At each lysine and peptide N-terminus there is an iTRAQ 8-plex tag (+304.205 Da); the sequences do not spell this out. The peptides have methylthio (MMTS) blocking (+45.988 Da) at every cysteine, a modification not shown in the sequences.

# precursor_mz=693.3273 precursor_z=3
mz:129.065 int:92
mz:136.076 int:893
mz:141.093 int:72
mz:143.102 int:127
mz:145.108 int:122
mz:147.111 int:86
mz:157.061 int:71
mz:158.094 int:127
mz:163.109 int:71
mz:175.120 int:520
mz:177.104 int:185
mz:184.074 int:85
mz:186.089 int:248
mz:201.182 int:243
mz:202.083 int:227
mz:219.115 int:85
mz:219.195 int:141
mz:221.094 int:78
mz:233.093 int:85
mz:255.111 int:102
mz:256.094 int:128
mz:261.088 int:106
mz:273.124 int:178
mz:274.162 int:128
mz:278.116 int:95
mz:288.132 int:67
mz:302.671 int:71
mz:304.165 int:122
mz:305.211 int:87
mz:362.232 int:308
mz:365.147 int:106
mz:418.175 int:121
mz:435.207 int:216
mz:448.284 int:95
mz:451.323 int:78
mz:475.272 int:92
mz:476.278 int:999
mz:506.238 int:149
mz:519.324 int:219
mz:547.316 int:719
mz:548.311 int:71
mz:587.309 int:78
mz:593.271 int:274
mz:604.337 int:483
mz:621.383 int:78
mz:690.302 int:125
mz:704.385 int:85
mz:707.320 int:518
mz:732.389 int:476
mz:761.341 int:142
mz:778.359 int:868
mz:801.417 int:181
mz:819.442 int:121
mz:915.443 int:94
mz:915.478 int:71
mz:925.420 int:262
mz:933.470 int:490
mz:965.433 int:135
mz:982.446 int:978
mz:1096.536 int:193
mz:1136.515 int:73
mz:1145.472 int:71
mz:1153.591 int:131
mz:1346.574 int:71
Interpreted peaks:
129.07 → int. AG
136.08 → imm(Y)
158.09 → y1-NH3
175.12 → y1
184.07 → int. SN-H2O
186.09 → int. NA
202.08 → int. SN
219.12 → int. FA
221.09 → int. YG
278.12 → int. NY
288.13 → y5-H2O^2
304.17 → y2
362.23 → b1
365.15 → int. SNY
418.18 → y3-NH3
435.21 → y3
448.28 → a2
476.28 → b2
506.24 → y4
519.32 → a3
547.32 → b3
587.31 → b4-NH3
593.27 → y5
604.34 → b4
707.32 → y6
732.39 → b5
778.36 → y7
801.42 → b6-H2O
819.44 → b6
915.44 → b7-H2O
925.42 → y8
933.47 → b7
965.43 → y9-NH3
982.45 → y9
1096.54 → b8
1136.52 → b9-NH3
1346.57 → y12
ID: GNAGQSNYGFANSAMER
Confidence: confident
Molecular formula: C79[13C]7H132N27[15N]O30S
Monoisotopic mass: 2076.9590 Da
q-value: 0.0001
From protein: Fatty acid synthase (FASN, P49327)
Position in protein: 2027-2043
Precursor neutral mass: 2076.960 Da

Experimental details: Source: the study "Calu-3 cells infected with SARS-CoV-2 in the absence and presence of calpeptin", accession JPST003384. Organism: Homo sapiens. Conditions of this sample: strain: Calu-3; material: cells. Peptides were generated by digestion with trypsin. The instrument was TripleTOF 5600.